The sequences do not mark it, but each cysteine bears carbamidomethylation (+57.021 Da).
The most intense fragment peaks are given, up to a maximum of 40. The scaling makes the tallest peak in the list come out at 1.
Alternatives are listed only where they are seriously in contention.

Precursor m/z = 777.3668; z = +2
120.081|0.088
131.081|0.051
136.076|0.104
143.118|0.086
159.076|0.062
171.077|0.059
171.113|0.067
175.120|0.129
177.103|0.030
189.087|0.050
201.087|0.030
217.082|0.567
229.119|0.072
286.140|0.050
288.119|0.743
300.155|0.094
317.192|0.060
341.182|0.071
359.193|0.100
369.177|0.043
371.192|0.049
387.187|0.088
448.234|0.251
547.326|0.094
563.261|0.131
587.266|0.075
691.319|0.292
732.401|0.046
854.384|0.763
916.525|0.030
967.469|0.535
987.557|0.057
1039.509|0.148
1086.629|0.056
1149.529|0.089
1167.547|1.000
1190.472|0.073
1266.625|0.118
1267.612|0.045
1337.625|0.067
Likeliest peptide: TDAVEALYQDMAAR (very high)
Precursor mass error: -0.1 ppm
Intensity explained: 85%
Backbone bonds with an ion: 10 of 13
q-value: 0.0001
Stretches of unproven order: T1-D2, E5-A6
Ions assigned: 175.120 [y1 +R], 317.192 [y3 +AA], 448.234 [y4 +M], 563.261 [y5 +D], 691.319 [y6 +Q], 854.384 [y7 +Y], 967.469 [y8 +L], 1167.547 [y10 +EA], 1266.625 [y11 +V], 217.082 [b2 +TD], 288.119 [b3 +A], 387.187 [b4 +V], 587.266 [b6 +EA], 1149.529 [y10-H2O], 369.177 [b4-H2O], 189.087 [a2], 359.193 [a4], 143.118 [internal-AV-CO], 171.113 [internal-AV], 201.087 [internal-EA], 229.119 [internal-VE], 286.140 [internal-DAV], 300.155 [internal-AVE], 371.192 [internal-AVEA], 136.076 [Y immonium]

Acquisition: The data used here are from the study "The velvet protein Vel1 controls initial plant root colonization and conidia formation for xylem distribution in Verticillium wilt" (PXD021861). The analysed material came from Verticillium dahliae JR2. Sample conditions: strain: JR2; material: mycelium; medium: potato dextrose medium; time: 72 h growth; extract: GFP-Trap affinity pull-down. Digestion: trypsin. Acquisition instrument: Q Exactive HF. Where isotope peaks gave a fragment's charge, it was converted to its singly charged m/z.